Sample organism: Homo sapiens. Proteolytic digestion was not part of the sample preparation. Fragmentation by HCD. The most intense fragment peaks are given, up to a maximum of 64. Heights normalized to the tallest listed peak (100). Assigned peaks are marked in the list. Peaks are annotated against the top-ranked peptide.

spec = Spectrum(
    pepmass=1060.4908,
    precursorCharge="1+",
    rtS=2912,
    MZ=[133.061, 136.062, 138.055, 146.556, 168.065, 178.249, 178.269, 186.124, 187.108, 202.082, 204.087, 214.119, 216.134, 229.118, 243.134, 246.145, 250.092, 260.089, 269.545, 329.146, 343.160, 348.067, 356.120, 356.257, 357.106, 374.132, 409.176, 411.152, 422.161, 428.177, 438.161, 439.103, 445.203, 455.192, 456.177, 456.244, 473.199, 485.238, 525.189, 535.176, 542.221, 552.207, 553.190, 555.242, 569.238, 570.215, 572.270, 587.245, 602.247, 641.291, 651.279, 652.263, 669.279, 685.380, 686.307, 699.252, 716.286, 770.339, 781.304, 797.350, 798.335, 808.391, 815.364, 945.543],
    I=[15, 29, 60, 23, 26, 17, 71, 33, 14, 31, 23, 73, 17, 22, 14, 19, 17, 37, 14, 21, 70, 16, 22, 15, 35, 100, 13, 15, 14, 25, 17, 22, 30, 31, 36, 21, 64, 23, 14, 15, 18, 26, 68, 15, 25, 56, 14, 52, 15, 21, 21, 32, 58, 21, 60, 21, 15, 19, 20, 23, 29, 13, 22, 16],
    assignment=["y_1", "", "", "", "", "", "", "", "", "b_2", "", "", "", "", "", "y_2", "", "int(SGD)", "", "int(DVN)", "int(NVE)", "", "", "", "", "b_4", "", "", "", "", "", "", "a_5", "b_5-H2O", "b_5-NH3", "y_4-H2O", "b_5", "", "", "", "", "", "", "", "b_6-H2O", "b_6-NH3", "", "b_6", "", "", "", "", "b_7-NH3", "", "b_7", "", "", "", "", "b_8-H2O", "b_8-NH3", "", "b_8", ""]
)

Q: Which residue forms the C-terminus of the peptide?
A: Residue: asparagine (N).

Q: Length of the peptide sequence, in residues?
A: 10 residues in total.

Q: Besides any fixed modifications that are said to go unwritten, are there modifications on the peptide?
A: None to report.

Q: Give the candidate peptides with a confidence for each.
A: NSGDVNVEIN (confidence 0.99)

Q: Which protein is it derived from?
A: Keratin, type I cytoskeletal 9 (KRT9, P35527), residues 303 to 312.

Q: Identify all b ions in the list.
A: b2, b4, b5, b6, b7 and b8.

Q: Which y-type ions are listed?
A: y1 and y2.